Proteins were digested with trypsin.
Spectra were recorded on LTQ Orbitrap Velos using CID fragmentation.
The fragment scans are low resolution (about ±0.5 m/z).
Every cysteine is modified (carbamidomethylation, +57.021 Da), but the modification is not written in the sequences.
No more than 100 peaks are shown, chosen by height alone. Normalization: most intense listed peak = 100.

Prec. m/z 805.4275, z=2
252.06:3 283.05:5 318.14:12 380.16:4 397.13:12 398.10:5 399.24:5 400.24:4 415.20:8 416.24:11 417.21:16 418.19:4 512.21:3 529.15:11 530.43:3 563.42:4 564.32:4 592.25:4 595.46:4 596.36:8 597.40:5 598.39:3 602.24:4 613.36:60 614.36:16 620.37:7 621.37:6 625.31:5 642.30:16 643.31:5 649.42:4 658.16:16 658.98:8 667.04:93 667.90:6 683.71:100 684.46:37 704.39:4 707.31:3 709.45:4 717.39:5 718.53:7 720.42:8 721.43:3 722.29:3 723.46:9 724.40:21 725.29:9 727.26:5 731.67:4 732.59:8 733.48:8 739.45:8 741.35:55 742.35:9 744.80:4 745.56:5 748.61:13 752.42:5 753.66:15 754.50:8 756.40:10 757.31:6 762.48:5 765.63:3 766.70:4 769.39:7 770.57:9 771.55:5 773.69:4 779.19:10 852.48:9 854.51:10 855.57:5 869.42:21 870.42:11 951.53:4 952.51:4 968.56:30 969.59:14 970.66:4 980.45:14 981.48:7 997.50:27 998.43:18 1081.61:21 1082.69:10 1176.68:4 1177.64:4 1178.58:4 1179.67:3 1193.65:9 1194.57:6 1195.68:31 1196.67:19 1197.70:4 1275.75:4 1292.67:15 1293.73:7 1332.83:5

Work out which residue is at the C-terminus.
K (lysine).

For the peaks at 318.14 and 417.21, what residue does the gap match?
The residue matching the gap of 99.07 is valine (V), residue mass 99.07.

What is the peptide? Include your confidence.
NYHNLNIQPVVGNK
Certainty: 99%
Close rivals: none in contention

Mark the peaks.
y3 = 318.14; b3-H2O = 397.13; y4-H2O = 399.24; b3 = 415.20; y4 = 417.21; y4 13C = 418.19; b4-NH3 = 512.21; b4 = 529.15; y6-NH3 = 596.36; y6 = 613.36; y6 13C = 614.36; b5-NH3 = 625.31; b5 = 642.30; b5 13C = 643.31; y12++ = 667.04; y7-NH3 = 724.40; y7-NH3 13C = 725.29; y7 = 741.35; y7 13C = 742.35; y13++ = 748.61; b6 = 756.40; b6 13C = 757.31; b7-NH3 = 852.48; y8 = 854.51; y8 13C = 855.57; b7 = 869.42; b7 13C = 870.42; y9-NH3 = 951.53; y9 = 968.56; y9 13C = 969.59; b8-NH3 = 980.45; b8-NH3 13C = 981.48; b8 = 997.50; b8 13C = 998.43; y10 = 1081.61; y10 13C = 1082.69; b10 = 1193.65; b10 13C = 1194.57; y11 = 1195.68; y11 13C = 1196.67; b11 = 1292.67; b11 13C = 1293.73; y12 = 1332.83

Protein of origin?
PDxFFG protein (mhp165, Q601N7, Mesomycoplasma hyopneumoniae), residues 1804 to 1817.

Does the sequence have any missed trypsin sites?
Missed cleavages: none.